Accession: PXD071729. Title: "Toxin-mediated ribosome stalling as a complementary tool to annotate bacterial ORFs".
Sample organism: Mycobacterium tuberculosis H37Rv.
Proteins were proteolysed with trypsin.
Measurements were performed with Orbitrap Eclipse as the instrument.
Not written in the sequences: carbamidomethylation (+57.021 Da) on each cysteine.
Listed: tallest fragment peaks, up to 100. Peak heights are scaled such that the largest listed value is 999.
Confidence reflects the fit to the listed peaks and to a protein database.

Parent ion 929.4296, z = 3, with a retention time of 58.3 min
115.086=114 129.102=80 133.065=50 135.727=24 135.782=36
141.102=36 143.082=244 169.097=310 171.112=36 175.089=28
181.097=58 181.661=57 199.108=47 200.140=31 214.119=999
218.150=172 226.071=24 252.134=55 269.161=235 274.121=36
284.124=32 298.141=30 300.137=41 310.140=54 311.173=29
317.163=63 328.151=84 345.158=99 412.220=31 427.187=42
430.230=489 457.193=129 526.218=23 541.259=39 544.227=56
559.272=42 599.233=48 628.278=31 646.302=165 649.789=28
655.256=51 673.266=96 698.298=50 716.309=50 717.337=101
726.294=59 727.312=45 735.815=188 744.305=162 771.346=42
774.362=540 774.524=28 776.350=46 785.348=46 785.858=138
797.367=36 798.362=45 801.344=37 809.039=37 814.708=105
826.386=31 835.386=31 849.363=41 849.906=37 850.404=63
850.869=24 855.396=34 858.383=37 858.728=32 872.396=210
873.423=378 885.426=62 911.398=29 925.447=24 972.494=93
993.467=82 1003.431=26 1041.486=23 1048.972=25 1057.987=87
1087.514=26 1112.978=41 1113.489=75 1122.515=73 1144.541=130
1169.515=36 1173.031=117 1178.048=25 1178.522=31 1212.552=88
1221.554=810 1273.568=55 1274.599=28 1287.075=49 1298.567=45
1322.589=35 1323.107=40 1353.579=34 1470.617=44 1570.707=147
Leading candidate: AAAMPTEESEAKPAEEGDVVGASEPDAK (near certain, 99%)
PTMs: none | Molecular formula: C115H184N30O48S | Monoisotopic mass: 2785.2600 Da | Error: +2.5 ppm | Backbone bonds with an ion: 21 of 27 | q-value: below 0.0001 | Species: Mycobacterium tuberculosis
Assignments:
115.086 → a_2
129.102 → y_1-H2O
141.102 → internal PA-CO
143.082 → b_2
169.097 → internal PA
171.112 → internal PT-CO
181.097 → internal PT-H2O
199.108 → internal PT
200.140 → y_2-H2O
214.119 → b_3
218.150 → y_2
274.121 → internal AAM
284.124 → internal PDA
298.141 → internal PAE
300.137 → internal AMP
310.140 → internal PTE-H2O
317.163 → a_4
328.151 → internal PTE
345.158 → b_4
412.220 → y_4-H2O
430.230 → y_4
457.193 → internal PTEE
541.259 → y_5-H2O
559.272 → y_5
646.302 → y_6
673.266 → internal PTEESE
717.337 → y_7
774.362 → y_8
785.858 → y_16++
801.344 → b_8
849.906 → y_17++
850.404 → y_17++ iso1
858.383 → y_25+++
873.423 → y_9
885.426 → y_18++
972.494 → y_10
993.467 → y_20++
1048.972 → y_21-H2O++
1057.987 → y_21++
1087.514 → y_11
1113.489 → y_22-H2O++
1122.515 → y_22++
1144.541 → y_12
1173.031 → y_23++
1212.552 → y_24-H2O++
1221.554 → y_24++
1273.568 → y_13
1287.075 → y_25++
1322.589 → y_26++
1570.707 → y_16